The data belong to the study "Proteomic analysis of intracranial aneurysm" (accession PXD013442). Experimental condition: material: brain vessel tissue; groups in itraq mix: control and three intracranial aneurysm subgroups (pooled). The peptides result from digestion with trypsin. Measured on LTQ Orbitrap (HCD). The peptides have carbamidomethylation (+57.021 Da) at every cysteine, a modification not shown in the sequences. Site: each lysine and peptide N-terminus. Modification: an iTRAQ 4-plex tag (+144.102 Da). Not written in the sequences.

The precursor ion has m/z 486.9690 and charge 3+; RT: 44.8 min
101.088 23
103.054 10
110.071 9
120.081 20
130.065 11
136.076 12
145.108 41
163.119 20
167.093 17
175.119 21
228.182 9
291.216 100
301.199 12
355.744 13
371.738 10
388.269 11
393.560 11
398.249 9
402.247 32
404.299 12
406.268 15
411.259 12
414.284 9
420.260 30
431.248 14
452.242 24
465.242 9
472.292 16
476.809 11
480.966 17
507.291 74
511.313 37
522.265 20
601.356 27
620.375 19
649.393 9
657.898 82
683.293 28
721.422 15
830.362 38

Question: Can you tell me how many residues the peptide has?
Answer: It has 10 residues.

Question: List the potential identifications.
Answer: LNRPLTLSEK
Confidence: 99%

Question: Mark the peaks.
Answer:
291.22	y1
420.26	y2
507.29	y3
620.38	y4
721.42	y5
601.36	y9 2+
476.81	b7 2+
402.25	y2-H2O
511.31	b3-NH3
411.26	b6-H2O 2+
480.97	precursor-H2O 3+
145.11	whole tag

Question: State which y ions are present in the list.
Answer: y1, y2, y3, y4, y5 and y9.

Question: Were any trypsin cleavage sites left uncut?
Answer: Zero missed sites.

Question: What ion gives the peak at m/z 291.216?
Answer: The peak at m/z 291.216 belongs to y1, i.e. the last residue (K), charge 1+.